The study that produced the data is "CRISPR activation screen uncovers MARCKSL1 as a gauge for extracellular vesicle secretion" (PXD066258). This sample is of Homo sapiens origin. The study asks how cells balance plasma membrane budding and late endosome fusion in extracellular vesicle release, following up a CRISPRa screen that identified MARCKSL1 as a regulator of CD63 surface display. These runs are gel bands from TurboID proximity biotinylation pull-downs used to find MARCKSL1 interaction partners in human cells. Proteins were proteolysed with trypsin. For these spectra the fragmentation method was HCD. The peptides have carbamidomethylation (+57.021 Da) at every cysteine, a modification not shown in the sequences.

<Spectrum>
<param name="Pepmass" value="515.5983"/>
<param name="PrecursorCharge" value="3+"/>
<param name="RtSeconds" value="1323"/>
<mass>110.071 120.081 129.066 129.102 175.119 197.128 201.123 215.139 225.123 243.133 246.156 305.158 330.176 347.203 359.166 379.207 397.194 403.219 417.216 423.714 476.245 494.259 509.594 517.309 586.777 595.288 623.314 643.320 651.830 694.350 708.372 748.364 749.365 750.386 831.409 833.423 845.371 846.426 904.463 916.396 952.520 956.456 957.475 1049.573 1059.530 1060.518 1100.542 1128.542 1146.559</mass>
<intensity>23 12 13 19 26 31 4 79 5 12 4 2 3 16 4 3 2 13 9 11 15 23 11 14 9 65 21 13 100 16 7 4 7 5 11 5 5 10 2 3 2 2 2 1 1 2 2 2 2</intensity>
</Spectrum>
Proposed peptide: EILSDRHAFETAR
Estimated probability: 99%
Calculated mass: 1543.7743 Da; Error: -0.8 ppm; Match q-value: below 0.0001; Organism: Homo sapiens; Neutral mass: 1543.773 Da
Peak identities:
110.071 Imm-H
120.081 Imm-F
175.119 y1
201.123 LS internal
215.139 a2
225.123 b2-H2O
243.133 b2
246.156 y2
330.176 y3-NH3
347.203 y3
359.166 SDR internal
397.194 y10+++
417.216 b7-H2O++
476.245 y4
494.259 y8++
509.594 p-H2O+++
586.777 y10-NH3++
595.288 y10++
623.314 y5
643.320 y11-NH3++
651.830 y11++
694.350 y6
708.372 y12++
831.409 y7
833.423 b7-H2O
904.463 b8-H2O